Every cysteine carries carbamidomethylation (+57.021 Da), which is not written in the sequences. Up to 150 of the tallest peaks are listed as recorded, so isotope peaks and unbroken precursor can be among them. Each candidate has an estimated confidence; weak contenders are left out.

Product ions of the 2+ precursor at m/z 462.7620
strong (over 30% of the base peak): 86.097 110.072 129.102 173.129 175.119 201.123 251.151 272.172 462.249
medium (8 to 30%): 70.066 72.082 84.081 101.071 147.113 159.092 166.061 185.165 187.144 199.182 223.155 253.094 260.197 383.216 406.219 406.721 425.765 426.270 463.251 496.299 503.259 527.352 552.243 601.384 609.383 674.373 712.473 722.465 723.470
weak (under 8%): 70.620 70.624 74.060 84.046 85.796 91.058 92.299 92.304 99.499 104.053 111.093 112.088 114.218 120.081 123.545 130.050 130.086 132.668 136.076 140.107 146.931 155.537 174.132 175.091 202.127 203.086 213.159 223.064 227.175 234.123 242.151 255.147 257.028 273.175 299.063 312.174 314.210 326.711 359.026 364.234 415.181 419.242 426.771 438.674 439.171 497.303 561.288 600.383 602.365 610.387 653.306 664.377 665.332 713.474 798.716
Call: IHLGEDLK [95%]
Modified residues: none
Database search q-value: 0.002
Source protein: Mitochondrial ubiquitin ligase activator of NFKB 1 (Mul1, Q8VCM5)
Protein's organism: Mus musculus
Precursor neutral mass: 923.509 Da
Residues whose order the peaks leave open: G4-D6
Peak annotations: 86.097: imm. L/I, 110.072: imm. H, 251.151: b2, 129.102: y1-H2O, 84.081: imm. K-NH3, 260.197: y2, 147.113: y1, 223.155: a2, 406.219: y7 2+, 406.721: y7 2+ iso1, 674.373: y6, 561.288: y5, 130.086: y1-NH3, 665.332: b6, 415.181: int(LGED), 84.046: imm. E-H2O, 364.234: b3

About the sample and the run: The sample was sourced from Mus musculus. Experimental condition: strain: EMT6; tumor type: breast cancer; extract: membrane-enriched fraction. Digestion: trypsin. Acquired on Q Exactive with HCD.